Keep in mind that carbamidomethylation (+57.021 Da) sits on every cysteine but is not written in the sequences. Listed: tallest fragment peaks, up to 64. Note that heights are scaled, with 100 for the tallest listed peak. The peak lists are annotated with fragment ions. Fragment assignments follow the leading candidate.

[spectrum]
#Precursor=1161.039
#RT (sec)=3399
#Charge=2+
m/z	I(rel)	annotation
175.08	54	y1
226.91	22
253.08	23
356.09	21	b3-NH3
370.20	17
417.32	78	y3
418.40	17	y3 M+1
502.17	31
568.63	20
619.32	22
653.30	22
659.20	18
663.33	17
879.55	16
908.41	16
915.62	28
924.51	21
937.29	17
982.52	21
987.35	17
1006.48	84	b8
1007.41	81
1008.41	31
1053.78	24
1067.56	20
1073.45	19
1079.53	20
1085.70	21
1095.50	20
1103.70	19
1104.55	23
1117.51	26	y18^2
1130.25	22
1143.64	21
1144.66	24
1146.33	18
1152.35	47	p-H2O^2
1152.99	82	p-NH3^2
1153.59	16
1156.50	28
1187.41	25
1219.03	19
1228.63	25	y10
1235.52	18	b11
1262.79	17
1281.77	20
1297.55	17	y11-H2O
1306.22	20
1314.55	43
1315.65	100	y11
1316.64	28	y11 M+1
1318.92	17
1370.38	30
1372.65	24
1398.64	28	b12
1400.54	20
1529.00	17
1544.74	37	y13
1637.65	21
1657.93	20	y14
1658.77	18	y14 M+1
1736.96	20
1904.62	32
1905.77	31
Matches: {"SREYQLNDSAAYYLN(+0.98)DLER": "55%", "SREYQLNDSAAYYLNDLER as its M+1 isotope": "10%", "SREYQLN(+0.98)DSAAYYLNDLER": "10%"}
Observed mass: 2320.063 Da

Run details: Organism(s): Homo sapiens. Conditions of this sample: material: skeletal muscle biopsy; clinical group: healthy (no neuromuscular disorder); extract: whole tissue protein lysate, tryptic digest. Protein cleavage by trypsin. Note that the data were acquired on Orbitrap Fusion Lumos with HCD fragmentation. Expect fragment mass errors of up to 0.5 m/z.